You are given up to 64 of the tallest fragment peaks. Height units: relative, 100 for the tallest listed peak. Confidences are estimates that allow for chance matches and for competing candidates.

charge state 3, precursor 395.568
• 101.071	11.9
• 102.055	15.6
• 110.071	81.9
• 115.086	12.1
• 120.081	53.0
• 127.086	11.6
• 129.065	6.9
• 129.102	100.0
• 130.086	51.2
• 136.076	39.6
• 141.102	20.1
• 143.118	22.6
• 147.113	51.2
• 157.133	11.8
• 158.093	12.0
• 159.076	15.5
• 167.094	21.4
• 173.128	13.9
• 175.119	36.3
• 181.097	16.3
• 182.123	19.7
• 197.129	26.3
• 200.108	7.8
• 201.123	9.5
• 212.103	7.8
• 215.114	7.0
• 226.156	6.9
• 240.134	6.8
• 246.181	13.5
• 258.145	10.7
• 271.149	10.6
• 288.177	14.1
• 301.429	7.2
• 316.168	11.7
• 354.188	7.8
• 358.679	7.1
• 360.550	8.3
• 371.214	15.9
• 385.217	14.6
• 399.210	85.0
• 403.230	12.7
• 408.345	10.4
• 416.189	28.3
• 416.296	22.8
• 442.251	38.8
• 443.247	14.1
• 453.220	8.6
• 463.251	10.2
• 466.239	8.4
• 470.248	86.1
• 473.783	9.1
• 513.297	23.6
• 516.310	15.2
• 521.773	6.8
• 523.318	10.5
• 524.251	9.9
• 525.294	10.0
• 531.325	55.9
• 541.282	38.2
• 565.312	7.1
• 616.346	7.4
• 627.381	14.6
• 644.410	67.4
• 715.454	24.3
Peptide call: [+57.0215]-RGQAALDRLK
P(correct): 70%
Other contenders: none
Observed mass: 1183.682 Da
Fragment assignments: [(101.071, "immonium Q"), (129.102, "y1-H2O"), (130.086, "y1-NH3"), (147.113, "y1"), (200.108, "b3(2+)"), (271.149, "b2"), (371.214, "a3"), (385.217, "internal-LDR"), (399.210, "b3"), (416.296, "y3"), (442.251, "a4"), (453.220, "b4-NH3"), (463.251, "b8(2+)"), (470.248, "b4"), (524.251, "b5-NH3"), (531.325, "y4"), (541.282, "b5"), (627.381, "y5-NH3"), (644.410, "y5"), (715.454, "y6")]

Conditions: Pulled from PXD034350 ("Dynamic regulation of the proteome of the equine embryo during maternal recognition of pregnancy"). Species: Equus caballus. Conditions of this sample: material: embryo (conceptus). The digestion used trypsin. The mass spectrometer used was Q Exactive HF, with HCD as the fragmentation method.